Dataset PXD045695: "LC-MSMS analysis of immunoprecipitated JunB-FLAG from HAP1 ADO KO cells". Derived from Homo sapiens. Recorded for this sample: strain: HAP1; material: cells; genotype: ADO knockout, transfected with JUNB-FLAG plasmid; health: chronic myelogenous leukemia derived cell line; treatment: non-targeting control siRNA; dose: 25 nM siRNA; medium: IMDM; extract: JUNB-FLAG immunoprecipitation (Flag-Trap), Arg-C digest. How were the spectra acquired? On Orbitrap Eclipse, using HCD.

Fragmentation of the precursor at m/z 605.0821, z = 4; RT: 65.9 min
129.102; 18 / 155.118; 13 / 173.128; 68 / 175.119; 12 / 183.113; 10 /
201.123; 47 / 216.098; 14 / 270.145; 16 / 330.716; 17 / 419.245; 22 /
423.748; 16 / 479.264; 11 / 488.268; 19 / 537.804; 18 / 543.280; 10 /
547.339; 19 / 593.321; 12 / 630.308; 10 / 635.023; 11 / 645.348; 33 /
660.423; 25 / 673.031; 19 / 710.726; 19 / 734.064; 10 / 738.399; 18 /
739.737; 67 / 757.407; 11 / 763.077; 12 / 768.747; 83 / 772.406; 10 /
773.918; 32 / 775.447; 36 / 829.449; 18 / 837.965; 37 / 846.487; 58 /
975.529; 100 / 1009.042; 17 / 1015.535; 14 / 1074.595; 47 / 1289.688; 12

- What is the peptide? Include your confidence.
  LSSLDNLKASVSQVEADLKMLR (prob. 0.99)

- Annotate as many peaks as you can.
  [(175.119, "y1"), (419.245, "y3"), (547.339, "y4"), (660.423, "y5"), (330.716, "y5^2"), (775.447, "y6"), (846.487, "y7"), (423.748, "y7^2"), (975.529, "y8"), (488.268, "y8^2"), (1074.595, "y9"), (537.804, "y9^2"), (1289.688, "y11"), (645.348, "y11^2"), (738.399, "y13^2"), (773.918, "y14^2"), (837.965, "y15^2"), (1009.042, "y18^2"), (673.031, "y18^3"), (710.726, "y19^3"), (739.737, "y20^3"), (768.747, "y21^3"), (201.123, "b2"), (630.308, "b6"), (479.264, "y8-H2O^2"), (593.321, "y10-NH3^2"), (183.113, "b2-H2O"), (270.145, "b3-H2O"), (173.128, "a2"), (216.098, "internal SQ")]

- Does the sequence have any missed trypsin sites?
  2, on the C-terminal side of K8 and K19.

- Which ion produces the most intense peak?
  m/z 975.529 = y8; the last 8 residues (EADLKMLR), charge 1+.